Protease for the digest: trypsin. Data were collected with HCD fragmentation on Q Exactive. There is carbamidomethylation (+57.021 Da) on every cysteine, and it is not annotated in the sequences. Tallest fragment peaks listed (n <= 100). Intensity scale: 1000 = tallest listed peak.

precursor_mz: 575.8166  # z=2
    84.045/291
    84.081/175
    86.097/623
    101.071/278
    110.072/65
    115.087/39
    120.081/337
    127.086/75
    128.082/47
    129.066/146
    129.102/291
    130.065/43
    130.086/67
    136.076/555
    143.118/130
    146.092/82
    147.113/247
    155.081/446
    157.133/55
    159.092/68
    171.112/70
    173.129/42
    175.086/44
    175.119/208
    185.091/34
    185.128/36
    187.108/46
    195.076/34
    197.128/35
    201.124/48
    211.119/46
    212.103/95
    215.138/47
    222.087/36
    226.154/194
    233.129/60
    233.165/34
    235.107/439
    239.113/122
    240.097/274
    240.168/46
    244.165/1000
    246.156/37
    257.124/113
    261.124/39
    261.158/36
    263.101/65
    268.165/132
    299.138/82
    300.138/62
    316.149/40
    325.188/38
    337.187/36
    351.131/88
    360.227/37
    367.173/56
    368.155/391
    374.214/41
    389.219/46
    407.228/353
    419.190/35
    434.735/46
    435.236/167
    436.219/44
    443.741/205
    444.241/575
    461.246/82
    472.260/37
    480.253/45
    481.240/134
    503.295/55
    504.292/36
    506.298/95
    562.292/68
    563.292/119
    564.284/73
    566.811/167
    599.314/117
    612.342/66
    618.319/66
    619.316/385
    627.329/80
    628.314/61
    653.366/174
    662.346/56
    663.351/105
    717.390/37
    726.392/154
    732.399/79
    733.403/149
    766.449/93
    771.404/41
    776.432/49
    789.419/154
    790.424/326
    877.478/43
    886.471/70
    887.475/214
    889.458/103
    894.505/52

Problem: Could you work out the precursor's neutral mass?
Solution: From (m/z − 1.00728) × 2 we get 1149.619 Da.

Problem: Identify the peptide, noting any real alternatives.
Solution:
1. QQQLFVYPK [99%]

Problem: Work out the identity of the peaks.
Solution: 84.045 is Q-NH3 immonium | 84.081 is K-NH3 immonium | 86.097 is L/I immonium | 101.071 is a1 | 120.081 is F immonium | 129.102 is y1-H2O | 130.086 is y1-NH3 | 136.076 is Y immonium | 147.113 is y1 | 226.154 is y2-H2O | 233.129 is int. YP-CO | 233.165 is int. LF-CO | 239.113 is b2-H2O | 240.097 is b2-NH3 | 244.165 is y2 | 257.124 is b2 | 261.124 is int. YP | 261.158 is int. LF | 360.227 is int. LFV | 367.173 is b3-H2O | 368.155 is b3-NH3 | 389.219 is y3-H2O | 407.228 is y3 | 480.253 is b4-H2O | 481.240 is b4-NH3 | 506.298 is y4 | 566.811 is prec-H2O^2 | 627.329 is b5-H2O | 628.314 is b5-NH3 | 653.366 is y5 | 726.392 is b6-H2O | 766.449 is y6 | 877.478 is y7-NH3 | 889.458 is b7-H2O | 894.505 is y7

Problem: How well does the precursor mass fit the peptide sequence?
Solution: Theory gives m/z 575.8164; the error is then +0.3 ppm.

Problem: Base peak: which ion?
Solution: That's y2 at m/z 244.165, in other words the last 2 residues (PK), charge 1+.